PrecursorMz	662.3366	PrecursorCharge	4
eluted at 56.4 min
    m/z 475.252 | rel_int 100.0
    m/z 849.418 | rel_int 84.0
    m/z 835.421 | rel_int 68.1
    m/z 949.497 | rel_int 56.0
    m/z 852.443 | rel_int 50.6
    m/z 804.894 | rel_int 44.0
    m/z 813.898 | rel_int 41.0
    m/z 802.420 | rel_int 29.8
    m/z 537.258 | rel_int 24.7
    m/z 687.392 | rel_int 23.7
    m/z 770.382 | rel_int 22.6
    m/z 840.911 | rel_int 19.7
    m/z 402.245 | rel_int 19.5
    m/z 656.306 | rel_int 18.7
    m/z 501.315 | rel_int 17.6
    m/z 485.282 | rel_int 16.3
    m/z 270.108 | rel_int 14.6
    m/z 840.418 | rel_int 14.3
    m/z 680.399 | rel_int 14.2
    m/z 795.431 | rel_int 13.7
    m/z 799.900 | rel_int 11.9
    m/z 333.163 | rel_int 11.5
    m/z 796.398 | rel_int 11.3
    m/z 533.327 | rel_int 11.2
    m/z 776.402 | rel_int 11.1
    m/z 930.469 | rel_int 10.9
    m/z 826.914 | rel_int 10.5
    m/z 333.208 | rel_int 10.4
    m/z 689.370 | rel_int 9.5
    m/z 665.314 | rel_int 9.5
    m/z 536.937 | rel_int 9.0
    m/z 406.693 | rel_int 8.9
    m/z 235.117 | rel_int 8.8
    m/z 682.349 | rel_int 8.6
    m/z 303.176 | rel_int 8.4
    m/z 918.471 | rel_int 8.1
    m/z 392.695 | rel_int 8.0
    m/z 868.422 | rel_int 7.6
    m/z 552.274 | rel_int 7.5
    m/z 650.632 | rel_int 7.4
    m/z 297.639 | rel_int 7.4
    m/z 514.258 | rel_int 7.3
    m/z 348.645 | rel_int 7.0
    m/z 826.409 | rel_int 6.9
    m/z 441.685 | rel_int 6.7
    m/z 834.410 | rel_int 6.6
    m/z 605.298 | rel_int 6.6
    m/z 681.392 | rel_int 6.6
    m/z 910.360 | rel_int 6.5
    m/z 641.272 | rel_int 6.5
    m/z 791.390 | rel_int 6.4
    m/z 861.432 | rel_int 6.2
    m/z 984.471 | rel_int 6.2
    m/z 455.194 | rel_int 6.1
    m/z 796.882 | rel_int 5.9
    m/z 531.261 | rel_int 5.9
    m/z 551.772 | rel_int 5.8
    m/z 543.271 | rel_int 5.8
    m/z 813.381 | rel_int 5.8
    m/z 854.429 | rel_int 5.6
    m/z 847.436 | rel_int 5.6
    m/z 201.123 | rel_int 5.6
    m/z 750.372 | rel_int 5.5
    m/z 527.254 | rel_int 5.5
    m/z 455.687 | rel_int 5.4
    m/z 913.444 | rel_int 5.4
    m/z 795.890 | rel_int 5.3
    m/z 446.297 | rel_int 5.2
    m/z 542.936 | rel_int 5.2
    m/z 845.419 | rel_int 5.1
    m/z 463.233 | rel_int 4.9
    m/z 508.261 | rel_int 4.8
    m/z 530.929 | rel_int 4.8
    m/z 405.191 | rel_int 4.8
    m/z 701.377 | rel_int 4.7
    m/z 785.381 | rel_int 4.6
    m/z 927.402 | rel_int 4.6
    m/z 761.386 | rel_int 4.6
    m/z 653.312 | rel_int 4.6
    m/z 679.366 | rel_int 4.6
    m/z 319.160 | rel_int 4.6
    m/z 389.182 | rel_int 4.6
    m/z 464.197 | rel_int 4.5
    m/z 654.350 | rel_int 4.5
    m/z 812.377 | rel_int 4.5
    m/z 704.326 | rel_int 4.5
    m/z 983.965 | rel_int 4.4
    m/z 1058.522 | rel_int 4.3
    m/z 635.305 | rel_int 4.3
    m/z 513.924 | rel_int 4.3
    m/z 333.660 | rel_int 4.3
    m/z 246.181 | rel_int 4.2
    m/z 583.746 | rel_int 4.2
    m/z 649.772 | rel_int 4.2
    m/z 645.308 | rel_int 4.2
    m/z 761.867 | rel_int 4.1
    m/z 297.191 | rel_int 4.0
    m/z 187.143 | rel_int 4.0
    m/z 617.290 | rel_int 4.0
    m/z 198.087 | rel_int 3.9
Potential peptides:
- QRHDGAFLIRESESAPGDFSLSVK 99%
PTMs: none; Molecular formula: C115H180N34O38; Calculated monoisotopic mass: 2645.3198 Da; Precursor error: -0.9 ppm; Intensity explained: 62%; Bonds covered: 16 of 23; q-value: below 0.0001; Protein match: Growth factor receptor-bound protein 2 (GRB2, P62993); Organism: Homo sapiens; Observed mass: 2645.317 Da; Residues the ladder does not order: Q1-D4, R10-E13, V23-K24
Ion assignments: y9++ = 475.252, b15++ = 849.418, y8-NH3 = 835.421, y9 = 949.497, y8 = 852.443, y15++ = 804.894, b14++ = 813.898, b4 = 537.258, b13++ = 770.382, b15-NH3++ = 840.911, b18+++ = 656.306, internal-PGD = 270.108, b15-H2O++ = 840.418, y6 = 680.399, y7 = 795.431, b6++ = 333.163, y5 = 533.327, y3 = 333.208, b6 = 665.314, y15+++ = 536.937, b7++ = 406.693, b5++ = 297.639, b13+++ iso1 = 514.258, y16++ = 861.432, b18++ iso1 = 984.471, b14+++ iso1 = 543.271, internal-SL = 201.123, y15-H2O++ = 795.890, y4 = 446.297, b14+++ = 542.936, b8++ = 463.233, b13-H2O++ = 761.386, y13-H2O++ = 653.312, b7 = 812.377, b18++ = 983.965, b13+++ = 513.924, y2 = 246.181, b13-NH3++ = 761.867, internal-PGDFSL = 617.290

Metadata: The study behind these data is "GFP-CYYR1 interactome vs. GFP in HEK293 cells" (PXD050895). Material from Homo sapiens was analysed. Experimental condition: strain: HEK293; material: cell lysate; extract: GFP-Trap affinity pull-down. Enzymatic digestion was performed using trypsin. Instrument used: Q Exactive HF-X. Fragmentation used: HCD.